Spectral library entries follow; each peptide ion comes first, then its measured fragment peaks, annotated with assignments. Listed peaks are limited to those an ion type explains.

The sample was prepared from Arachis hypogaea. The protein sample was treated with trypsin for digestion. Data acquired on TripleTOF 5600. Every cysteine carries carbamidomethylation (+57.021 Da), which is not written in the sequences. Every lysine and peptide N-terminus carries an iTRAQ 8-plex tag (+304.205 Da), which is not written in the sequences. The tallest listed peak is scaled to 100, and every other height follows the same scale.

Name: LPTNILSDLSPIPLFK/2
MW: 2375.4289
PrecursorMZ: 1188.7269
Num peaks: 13
305.210 34 intact tag
390.301 15 a1
418.296 100 b1
451.322 31 y1
598.381 12 y2
808.520 25 y4
843.518 19 b5
956.613 13 b6
1018.664 11 y6
1105.710 15 y7
1158.656 32 b8
1271.729 12 b9
1420.817 12 y10
Posterior probability: 99%